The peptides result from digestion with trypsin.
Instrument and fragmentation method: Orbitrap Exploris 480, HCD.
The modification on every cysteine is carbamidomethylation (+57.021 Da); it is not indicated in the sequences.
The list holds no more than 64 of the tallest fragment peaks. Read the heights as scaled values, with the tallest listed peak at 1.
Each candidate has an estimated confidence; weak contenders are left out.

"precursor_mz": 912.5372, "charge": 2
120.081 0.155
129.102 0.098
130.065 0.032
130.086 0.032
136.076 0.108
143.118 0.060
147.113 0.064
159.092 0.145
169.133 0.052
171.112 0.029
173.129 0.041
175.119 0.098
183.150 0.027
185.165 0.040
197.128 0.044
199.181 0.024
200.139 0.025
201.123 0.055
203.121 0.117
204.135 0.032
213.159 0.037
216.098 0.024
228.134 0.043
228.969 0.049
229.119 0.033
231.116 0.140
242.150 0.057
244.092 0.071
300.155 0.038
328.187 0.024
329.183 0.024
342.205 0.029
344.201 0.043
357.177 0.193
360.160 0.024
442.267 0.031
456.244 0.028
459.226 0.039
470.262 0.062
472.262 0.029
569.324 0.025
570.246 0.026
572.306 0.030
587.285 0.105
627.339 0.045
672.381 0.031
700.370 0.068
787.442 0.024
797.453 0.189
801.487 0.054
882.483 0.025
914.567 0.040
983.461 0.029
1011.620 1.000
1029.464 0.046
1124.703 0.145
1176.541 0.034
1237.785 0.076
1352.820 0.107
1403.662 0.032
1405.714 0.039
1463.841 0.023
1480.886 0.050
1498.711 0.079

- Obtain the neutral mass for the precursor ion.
  First m/z − 1.00728, then × 2: 1823.060 Da.

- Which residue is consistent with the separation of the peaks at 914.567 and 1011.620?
  The gap is 97.053, which matches proline (P), residue mass 97.053.

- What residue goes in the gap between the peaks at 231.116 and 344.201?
  For a gap of 113.085, the match is leucine or isoleucine (L/I), with residue mass 113.084.

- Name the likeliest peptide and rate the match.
  MVIQDLIPIGETIIIR
Probability correct: 99%

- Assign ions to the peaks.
  int(IG-28)	143.118
int(IG)	171.112
y1	175.119
int(VI-28)	185.165
int(DL-28)	201.123
a2	203.121
int(VI)	213.159
int(QD-28)	216.098
int(DL)	229.119
b2	231.116
int(IQ)	242.150
int(QD)	244.092
int(IGE)	300.155
int(DLI)	342.205
b3	344.201
int(IQD)	357.177
int(VIQD)	456.244
int(IQDL)	470.262
b4	472.262
b5	587.285
b6	700.370
y7	801.487
y8	914.567
y9	1011.620
y10	1124.703
y11	1237.785
y12	1352.820
y13-17	1463.841
y13	1480.886

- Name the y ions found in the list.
  y1, y7, y8, y9, y10, y11, y12 and y13.

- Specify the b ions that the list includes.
  b2, b3, b4, b5 and b6.

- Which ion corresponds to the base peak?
  At m/z 1011.620 the ion is y9, which denotes the last 9 residues (PIGETIIIR), charge 1+.